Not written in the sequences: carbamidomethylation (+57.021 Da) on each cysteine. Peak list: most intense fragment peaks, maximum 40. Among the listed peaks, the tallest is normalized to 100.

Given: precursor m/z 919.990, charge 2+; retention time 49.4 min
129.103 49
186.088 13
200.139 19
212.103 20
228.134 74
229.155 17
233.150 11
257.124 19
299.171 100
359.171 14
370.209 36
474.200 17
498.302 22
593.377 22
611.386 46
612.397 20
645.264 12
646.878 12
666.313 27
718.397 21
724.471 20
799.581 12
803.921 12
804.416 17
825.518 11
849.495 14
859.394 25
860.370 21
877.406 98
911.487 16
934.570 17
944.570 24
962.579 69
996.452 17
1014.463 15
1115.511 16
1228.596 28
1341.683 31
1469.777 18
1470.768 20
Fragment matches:
233.15 y2
666.31 y6
877.41 y8
1014.46 y9
1115.51 y10
1228.60 y11
1341.68 y12
1469.78 y13
228.13 b2
299.17 b3
370.21 b4
498.30 b5
611.39 b6
724.47 b7
825.52 b8
962.58 b9
803.92 b15 2+
859.39 y8-H2O
996.45 y9-H2O
593.38 b6-H2O
944.57 b9-H2O
200.14 a2
911.49 precursor-NH3 2+
186.09 int(NA)
212.10 int(PN)
257.12 int(NAA)
359.17 int(PNF)
474.20 int(PNFN(deam))
645.26 int(PNFN(deam)GN)
804.42 b15 2+ iso1
1470.77 y13 iso1
Call: INAAKIITHPNFN(deam)GNTL
Probability correct: 0.90
Mods: deamidation on N13
Monoisotopic mass: 1837.9686 Da
Matched intensity: 83%
Backbone bonds with an ion: 10 of 16
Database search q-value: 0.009
Source protein: Trypsin (P00761)
Position in protein: 73-89
Taxon: Sus scrofa

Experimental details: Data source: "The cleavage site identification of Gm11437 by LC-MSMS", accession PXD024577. Sampled organism(s): Mus musculus. Sample conditions: strain: Sf9 cells; material: purified protein from culture medium (gel band); genotype: expression of mouse Gm11437-FLAG-His; extract: in-gel digestion. Peptides were generated by digestion with chymotrypsin. Instrument used: Q Exactive.